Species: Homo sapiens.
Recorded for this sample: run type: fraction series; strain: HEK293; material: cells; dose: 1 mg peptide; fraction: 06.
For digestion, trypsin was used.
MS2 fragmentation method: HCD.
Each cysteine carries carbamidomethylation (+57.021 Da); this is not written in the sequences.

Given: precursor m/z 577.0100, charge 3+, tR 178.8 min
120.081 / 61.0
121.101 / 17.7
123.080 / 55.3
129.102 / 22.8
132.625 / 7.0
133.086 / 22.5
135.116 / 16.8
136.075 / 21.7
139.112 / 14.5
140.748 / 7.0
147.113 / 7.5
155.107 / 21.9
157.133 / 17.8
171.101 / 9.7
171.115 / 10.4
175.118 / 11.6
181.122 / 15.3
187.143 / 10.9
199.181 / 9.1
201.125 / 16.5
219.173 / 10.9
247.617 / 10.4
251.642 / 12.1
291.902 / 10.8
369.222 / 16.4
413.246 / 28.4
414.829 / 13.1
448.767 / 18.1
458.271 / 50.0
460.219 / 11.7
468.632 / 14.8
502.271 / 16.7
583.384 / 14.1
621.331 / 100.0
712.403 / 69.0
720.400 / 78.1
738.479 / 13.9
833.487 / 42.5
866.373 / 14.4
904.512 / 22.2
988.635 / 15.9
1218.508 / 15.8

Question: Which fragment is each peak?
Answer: 175.118 y1 +R, 458.271 y4 +SVP, 621.331 y5 +Y, 720.400 y6 +V, 833.487 y7 +L, 904.512 y8 +A, 502.271 b5, 712.403 b7 +PL, 136.075 Y immonium

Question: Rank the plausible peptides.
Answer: M[Oxidation]AVLAPLIALVYSVPR
Probability: 90%